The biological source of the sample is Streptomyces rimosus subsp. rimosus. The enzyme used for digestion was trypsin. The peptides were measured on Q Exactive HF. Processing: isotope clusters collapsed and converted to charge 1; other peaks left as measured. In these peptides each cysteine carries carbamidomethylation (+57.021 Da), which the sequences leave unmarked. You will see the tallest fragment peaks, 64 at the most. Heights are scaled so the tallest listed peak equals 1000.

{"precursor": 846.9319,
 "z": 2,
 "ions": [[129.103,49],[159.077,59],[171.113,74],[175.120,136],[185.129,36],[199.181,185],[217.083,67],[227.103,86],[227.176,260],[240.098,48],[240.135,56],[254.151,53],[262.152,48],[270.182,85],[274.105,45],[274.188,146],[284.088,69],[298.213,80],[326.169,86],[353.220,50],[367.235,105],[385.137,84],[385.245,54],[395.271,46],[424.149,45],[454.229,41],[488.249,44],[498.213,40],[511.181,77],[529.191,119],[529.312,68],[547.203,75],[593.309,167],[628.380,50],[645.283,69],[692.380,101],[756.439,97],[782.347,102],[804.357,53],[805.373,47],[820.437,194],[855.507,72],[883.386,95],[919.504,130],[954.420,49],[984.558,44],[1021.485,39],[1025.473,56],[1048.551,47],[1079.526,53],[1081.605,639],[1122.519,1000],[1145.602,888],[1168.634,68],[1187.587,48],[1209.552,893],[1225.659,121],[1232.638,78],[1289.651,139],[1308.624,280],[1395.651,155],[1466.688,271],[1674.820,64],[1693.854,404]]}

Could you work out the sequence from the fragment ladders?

The precursor has m/z 846.9319 and charge 2+, which gives a neutral mass of 1691.849 Da.

The y series goes from the C-terminus, and its starting value is water plus a proton (19.018):
y1 175.120: +156.102 = R
y3 498.213: +323.093 = maybe C(+57.02) + Y; order not shown
y4 645.283: +147.070 = F
y5 782.347: +137.064 = H
y6 883.386: +101.039 = T
y7 954.420: +71.034 = A
y8 1025.473: +71.053 = A
y9 1122.519: +97.046 = P
y10 1209.552: +87.033 = S
y11 1308.624: +99.072 = V
y12 1395.651: +87.027 = S
y13 1466.688: +71.037 = A
From: last y ion; to: whole peptide (MH+); difference: 226.17 = tentatively L/I + L/I

Here is the b series, read from the N-terminus and starting from a proton (1.007):
b2 227.176: +226.169 = tentatively L/I + L/I
b3 298.213: +71.037 = A
b4 385.245: +87.032 = S

Sequence with mass gaps: [226.169 Da]ASVSPAATHF[323.093 Da]R.

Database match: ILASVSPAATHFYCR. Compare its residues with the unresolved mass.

The gap of 226.169 is IL, calculated 226.168.
The gap of 323.093 is YC(cam), calculated 323.094.
Calculated mass 1691.845 Da; observed 1691.849 Da.

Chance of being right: 0.99
Fragment annotation:
159.077: internal-AS
175.120: y1
185.129: internal-LA
199.181: a2
227.176: b2
240.135: internal-PAA
298.213: b3
367.235: b4-H2O
385.245: b4
498.213: y3
645.283: y4
782.347: y5
883.386: y6
954.420: y7
1025.473: y8
1122.519: y9
1209.552: y10
1308.624: y11
1395.651: y12
1466.688: y13